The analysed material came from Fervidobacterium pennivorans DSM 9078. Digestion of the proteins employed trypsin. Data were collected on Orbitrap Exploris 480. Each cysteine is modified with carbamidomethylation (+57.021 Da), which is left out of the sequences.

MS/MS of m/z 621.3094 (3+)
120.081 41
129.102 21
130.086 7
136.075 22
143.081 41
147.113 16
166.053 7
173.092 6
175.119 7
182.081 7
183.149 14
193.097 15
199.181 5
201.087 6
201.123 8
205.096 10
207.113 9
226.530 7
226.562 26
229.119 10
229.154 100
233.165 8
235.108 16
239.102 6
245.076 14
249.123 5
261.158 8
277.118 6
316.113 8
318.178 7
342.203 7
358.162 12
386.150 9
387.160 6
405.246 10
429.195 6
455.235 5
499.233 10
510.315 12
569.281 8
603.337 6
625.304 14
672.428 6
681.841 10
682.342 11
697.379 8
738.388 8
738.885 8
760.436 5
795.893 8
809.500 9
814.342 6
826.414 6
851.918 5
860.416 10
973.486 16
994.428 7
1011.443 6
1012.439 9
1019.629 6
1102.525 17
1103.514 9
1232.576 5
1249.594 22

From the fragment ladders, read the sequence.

Neutral precursor mass: 1860.906 Da, from m/z 621.3094 at charge 3+.

We read the y series from the C-terminus, starting from water plus a proton (19.018):
y1 147.113: +128.095 = K
y2 261.158: +114.045 = N
y3 318.178: +57.020 = G
y4 455.235: +137.057 = H
y5 569.281: +114.046 = N
y6 697.379: +128.098 = K
y7 826.414: +129.035 = E
y8 973.486: +147.072 = F
y9 1102.525: +129.039 = E
y10 1249.594: +147.069 = F
From the last y ion to the intact peptide (MH+): 612.32 = an unassigned stretch

Putting the steps together: [612.32 Da]FEFEKNHGNK. This is not a full sequence.

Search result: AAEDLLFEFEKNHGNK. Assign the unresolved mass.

AAEDLL weighs 612.312, for the gap of 612.32.
Calculated mass 1860.901 Da; observed 1860.906 Da.

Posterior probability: 99%
Explained peaks:
143.081,b(2)
120.081,imm. F
1249.594,y(10)
129.102,y(1)-H2O
1102.525,y(9)
973.486,y(8)
147.113,y(1)
625.304,y(10)^2
358.162,int EDL
682.342,y(11)^2+i
681.841,y(11)^2
860.416,y(14)^2
795.893,y(13)^2
316.113,int AED
738.885,y(12)^2+i
261.158,y(2)
738.388,y(12)^2
697.379,y(6)
569.281,y(5)
342.203,int DLL
130.086,y(1)-NH3
318.178,y(3)
826.414,y(7)
429.195,int AEDL
455.235,y(4)
1232.576,y(10)-NH3
851.918,y(14)-NH3^2